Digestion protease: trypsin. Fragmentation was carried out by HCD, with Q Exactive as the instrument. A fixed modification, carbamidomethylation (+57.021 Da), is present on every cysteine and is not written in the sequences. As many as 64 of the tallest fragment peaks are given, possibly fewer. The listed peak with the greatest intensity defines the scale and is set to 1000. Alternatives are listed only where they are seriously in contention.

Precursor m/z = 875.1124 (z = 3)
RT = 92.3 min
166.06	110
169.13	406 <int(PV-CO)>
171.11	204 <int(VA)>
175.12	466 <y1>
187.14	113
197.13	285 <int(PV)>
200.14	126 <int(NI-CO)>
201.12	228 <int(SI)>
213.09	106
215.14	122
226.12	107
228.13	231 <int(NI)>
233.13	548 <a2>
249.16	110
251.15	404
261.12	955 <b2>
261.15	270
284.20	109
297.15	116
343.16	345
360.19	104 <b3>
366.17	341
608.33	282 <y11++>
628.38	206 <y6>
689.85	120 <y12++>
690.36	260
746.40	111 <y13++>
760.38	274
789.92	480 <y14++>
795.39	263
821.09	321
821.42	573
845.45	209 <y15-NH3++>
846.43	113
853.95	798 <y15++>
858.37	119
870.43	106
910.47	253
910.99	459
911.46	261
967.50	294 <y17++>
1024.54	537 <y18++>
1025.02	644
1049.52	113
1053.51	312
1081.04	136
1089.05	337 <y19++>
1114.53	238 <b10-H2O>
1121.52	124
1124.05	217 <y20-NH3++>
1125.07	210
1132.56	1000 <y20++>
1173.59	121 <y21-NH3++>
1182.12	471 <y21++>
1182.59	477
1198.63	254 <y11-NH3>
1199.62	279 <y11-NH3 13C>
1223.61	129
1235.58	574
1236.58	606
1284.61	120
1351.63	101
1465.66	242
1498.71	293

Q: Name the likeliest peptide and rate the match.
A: YPVSENNIQSIYPNGYRPVSVAR
Confidence in the match: 0.99
Could also be: nothing close

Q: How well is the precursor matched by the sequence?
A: The m/z should be 875.1136 in theory, so the error is -1.4 ppm.